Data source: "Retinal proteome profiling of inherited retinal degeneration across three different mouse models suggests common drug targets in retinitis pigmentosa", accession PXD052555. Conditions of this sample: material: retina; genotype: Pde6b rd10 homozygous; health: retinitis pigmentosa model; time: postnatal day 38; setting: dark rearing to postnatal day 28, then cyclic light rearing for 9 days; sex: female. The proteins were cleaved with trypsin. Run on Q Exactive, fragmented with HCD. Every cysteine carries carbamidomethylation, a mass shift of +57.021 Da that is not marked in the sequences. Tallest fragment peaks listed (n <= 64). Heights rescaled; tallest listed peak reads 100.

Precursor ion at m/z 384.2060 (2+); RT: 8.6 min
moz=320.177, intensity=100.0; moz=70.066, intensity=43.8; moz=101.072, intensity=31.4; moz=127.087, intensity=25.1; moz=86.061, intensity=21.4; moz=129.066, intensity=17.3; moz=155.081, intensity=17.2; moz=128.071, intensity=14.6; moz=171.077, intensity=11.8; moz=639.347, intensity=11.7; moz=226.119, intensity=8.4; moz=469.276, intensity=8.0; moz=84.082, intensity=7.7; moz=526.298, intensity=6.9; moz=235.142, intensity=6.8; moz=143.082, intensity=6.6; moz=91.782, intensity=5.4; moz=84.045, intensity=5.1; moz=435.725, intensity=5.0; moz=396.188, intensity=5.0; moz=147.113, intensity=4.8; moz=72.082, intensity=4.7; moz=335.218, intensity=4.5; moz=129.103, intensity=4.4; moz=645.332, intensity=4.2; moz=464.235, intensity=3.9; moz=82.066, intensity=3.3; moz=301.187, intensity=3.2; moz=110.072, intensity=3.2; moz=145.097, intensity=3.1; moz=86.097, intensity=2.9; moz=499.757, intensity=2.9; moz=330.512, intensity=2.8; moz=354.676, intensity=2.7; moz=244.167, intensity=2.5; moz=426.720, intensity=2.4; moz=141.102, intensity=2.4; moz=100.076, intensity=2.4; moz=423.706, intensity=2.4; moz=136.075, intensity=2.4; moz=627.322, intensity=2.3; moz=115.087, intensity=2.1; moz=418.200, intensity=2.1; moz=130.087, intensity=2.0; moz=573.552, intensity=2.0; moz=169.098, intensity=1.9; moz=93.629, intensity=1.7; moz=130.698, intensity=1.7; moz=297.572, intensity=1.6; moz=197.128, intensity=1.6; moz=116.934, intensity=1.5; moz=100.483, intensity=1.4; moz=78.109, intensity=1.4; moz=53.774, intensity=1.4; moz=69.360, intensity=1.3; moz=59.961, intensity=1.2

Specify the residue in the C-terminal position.
K, lysine.

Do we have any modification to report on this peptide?
No, there is none to report.

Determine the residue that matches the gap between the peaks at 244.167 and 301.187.
A difference of 57.020 is observed; it matches glycine (G), residue mass 57.021.

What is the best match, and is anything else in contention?
GAPGSPGPK (firm)

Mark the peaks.
147.113 is y1+; 244.167 is y2+; 301.187 is y3+; 639.347 is y7+; 320.177 is y7++; 129.066 is b2+; 226.119 is b3+; 129.103 is y1-H2O+; 130.087 is y1-NH3+; 101.072 is a2+; 127.087 is int(PG-CO); 141.102 is int(AP-CO); 155.081 is int(PG); 169.098 is int(AP); 396.188 is int(PGSPG); 70.066 is imm(P); 84.082 is imm(K-NH3)

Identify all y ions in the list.
y1, y2, y3 and y7.

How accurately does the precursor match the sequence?
The calculated m/z comes out at 384.2060, for an error of +0.1 ppm.

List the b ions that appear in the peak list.
b2 and b3.

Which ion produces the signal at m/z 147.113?
At m/z 147.113: y1+, corresponding to the last residue (K), charge 1+.